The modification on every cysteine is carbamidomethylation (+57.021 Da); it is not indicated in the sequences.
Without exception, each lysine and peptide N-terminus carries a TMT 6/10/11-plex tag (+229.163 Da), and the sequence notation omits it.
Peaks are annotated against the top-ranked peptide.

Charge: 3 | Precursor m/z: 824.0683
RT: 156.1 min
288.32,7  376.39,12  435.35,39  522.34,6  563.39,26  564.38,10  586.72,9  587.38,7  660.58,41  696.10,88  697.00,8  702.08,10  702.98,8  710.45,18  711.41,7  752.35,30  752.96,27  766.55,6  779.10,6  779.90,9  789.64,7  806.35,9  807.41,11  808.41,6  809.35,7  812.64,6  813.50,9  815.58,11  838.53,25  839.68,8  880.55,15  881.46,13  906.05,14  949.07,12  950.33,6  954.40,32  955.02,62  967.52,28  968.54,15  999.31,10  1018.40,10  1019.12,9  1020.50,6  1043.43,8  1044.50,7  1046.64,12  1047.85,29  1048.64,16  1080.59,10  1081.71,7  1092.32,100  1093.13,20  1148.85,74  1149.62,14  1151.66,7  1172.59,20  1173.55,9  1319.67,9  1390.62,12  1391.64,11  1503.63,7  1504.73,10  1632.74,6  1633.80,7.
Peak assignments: y2 +IR 288.32, y3 +F 435.35, y4 +Q 563.39, y5 +F 710.45, y6 +Q 838.53, y7 +E 967.52, y8 +L 1080.59, y9 +A 1151.66, b5 880.55, b6 +Y 1043.43, b6²⁺ 522.34, b7 +E 1172.59, b8 +F 1319.67, b8²⁺ 660.58, b9 +A 1390.62, b9²⁺ 696.10, b10 +L 1503.63, b10²⁺ 752.35, b11 +E 1632.74, b13²⁺ +QF 954.40, b14²⁺ +Q 1018.40, b15²⁺ +F 1092.32, b16²⁺ +I 1148.85, y16-H2O²⁺ 1046.64, b3-NH3 587.38, y4 isotope 564.38, y5 isotope 711.41, y6 isotope 839.68, y7 isotope 968.54, y8 isotope 1081.71, b7 isotope 1173.55, b9 isotope 1391.64, b11 isotope 1633.80
Call: MENEFYEFALEQFQFIR, probability 0.99
Modifications: only the fixed ones
Calculated monoisotopic mass: 2469.1878 Da
Share of listed intensity explained: 65%
Cleavages seen: 12 of 16
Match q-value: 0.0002
Protein match: Heparan sulfate 2-O-sulfotransferase 1 (HS2ST1, Q7LGA3)
Position in protein: 312-328
Precursor neutral mass: 2469.183 Da
Order taken from the database: M1-F5

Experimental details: The biological material was derived from Homo sapiens. Proteolytic enzyme: trypsin. Run on Orbitrap Fusion Lumos, fragmented with CID. The fragment scans are low resolution (about ±0.5 m/z).